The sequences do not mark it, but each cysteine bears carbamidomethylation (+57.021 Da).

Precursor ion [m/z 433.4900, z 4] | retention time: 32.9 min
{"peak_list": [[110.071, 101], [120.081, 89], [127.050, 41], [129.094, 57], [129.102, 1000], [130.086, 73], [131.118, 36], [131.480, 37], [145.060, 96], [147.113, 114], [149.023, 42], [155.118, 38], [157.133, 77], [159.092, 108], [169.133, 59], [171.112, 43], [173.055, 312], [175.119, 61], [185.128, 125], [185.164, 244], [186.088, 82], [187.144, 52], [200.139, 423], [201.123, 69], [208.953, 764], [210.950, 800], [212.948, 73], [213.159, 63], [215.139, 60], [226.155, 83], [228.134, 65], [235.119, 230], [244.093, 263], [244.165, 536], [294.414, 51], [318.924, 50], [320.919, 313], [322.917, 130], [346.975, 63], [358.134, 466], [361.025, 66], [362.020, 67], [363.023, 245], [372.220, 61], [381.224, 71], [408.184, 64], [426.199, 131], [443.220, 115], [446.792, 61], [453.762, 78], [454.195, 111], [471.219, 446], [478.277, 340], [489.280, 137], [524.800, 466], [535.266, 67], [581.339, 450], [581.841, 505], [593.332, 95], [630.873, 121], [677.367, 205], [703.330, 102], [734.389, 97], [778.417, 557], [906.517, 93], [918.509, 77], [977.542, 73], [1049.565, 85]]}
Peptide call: DGANIVIAAKTAQPHPK
Certainty: fairly high
Modifications: none
Calculated monoisotopic mass: 1729.9475 Da
Protein: Hydroxysteroid dehydrogenase-like protein 2 (HSDL2, Q6YN16)
Interpreted peaks: 110.071 imm H, 129.102 y1-H2O, 130.086 y1-NH3, 145.060 a2, 147.113 y1, 157.133 internal-IA-CO, 173.055 b2, 185.128 internal-IA, 185.164 internal-IV-CO, 186.088 internal-AN, 200.139 internal-AK, 213.159 internal-IV, 226.155 y2-H2O, 228.134 internal-NI, 235.119 internal-PH, 244.093 b3, 244.165 y2, 358.134 b4, 381.224 y3, 453.762 y8^2+, 454.195 b5-NH3, 471.219 b5, 478.277 y4, 489.280 y9^2+, 524.800 y10^2+, 581.339 y11^2+, 581.841 y11^2+ iso1, 630.873 y12^2+, 677.367 y6, 778.417 y7, 906.517 y8, 977.542 y9

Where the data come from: Organism: Homo sapiens. Protease: trypsin. Frag. method: HCD.